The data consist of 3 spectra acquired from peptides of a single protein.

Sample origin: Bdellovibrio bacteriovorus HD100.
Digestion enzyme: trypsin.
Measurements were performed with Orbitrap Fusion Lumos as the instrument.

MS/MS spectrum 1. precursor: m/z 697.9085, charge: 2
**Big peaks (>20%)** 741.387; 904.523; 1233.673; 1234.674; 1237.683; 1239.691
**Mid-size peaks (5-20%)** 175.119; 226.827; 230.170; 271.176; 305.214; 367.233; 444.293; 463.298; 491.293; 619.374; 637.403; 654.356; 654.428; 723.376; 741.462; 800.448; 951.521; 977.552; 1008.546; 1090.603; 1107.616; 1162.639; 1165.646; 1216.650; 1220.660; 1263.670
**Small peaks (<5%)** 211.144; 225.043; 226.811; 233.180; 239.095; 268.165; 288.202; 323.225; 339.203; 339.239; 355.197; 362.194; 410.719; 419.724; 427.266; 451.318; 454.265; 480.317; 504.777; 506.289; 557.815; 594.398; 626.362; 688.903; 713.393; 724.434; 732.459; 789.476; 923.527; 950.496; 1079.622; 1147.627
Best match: (tmtpro)-WYSPIGVLR
Confidence in the match: near certain, 99%
Lower-ranked matches: none close
Peak identities: 904.52 -> y8 | 741.39 -> b3 | 175.12 -> y1 | 1008.55 -> b6 | 491.29 -> b1 | 654.43 -> y6 | 463.30 -> a1 | 741.46 -> y7 | 654.36 -> b2 | 305.21 -> whole tag | 271.18 -> y2-NH3 | 637.40 -> y6-NH3 | 1107.62 -> b7 | 723.38 -> b3-H2O | 951.52 -> b5 | 367.23 -> int(PIGV) | 444.29 -> y4 | 268.17 -> int(PIG) | 688.90 -> precursor-H2O^2+ | 427.27 -> y4-NH3 | 724.43 -> y7-NH3 | 288.20 -> y2 | 480.32 -> int(PIGVL) | 923.53 -> a5 | 626.36 -> a2 | 1079.62 -> a7 | 713.39 -> a3 | 355.20 -> int(SPIG)

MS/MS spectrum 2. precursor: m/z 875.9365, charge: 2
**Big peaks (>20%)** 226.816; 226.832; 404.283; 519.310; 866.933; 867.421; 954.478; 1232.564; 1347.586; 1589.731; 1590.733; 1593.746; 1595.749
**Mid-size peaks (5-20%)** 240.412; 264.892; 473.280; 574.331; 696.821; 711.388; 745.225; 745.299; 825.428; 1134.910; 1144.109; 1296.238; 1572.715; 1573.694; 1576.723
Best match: (tmtpro)-VDYDENHTGGAIR
Confidence in the match: near certain, 99%
Lower-ranked matches: none close
Peak identities: 1232.56 -> y11 | 954.48 -> y9 | 404.28 -> b1 | 519.31 -> b2 | 1347.59 -> y12 | 867.42 -> precursor-NH3^2+ | 866.93 -> precursor-H2O^2+ | 825.43 -> y8 | 574.33 -> y6 | 473.28 -> y5 | 696.82 -> b10^2+ | 711.39 -> y7

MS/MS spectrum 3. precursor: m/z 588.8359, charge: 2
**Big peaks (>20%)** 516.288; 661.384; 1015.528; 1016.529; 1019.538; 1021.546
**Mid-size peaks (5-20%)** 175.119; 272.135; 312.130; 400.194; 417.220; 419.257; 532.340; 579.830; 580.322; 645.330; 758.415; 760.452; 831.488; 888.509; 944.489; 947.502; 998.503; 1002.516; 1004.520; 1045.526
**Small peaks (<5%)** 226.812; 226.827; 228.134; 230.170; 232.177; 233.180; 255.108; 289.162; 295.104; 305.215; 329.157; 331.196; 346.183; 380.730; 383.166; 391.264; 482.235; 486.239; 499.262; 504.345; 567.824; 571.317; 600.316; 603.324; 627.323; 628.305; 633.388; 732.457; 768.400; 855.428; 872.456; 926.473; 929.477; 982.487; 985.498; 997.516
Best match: (tmtpro)-NIEVAGNR
Confidence in the match: near certain, 99%
Lower-ranked matches: none close
Peak identities: 661.38 -> b3 | 516.29 -> y5 | 760.45 -> b4 | 175.12 -> y1 | 419.26 -> b1 | 580.32 -> precursor-NH3^2+ | 532.34 -> b2 | 831.49 -> b5 | 758.42 -> y7 | 579.83 -> precursor-H2O^2+ | 645.33 -> y6 | 417.22 -> y4 | 400.19 -> y4-NH3 | 888.51 -> b6 | 272.14 -> y2-NH3 | 329.16 -> y3-NH3 | 346.18 -> y3 | 633.39 -> a3 | 504.35 -> a2 | 732.46 -> a4 | 499.26 -> y5-NH3 | 289.16 -> y2 | 391.26 -> a1 | 305.22 -> whole tag | 628.31 -> y6-NH3 | 627.32 -> y6-H2O | 228.13 -> int(VAG)

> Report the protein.
Outer membrane protein assembly factor BamA (Bd1493, Q6MMX9).

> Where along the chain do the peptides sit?
NIEVAGNR (52-59), VDYDENHTGGAIR (524-536), WYSPIGVLR (764-772).

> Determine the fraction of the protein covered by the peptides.
They account for 30 of the protein's 799 residues (4%).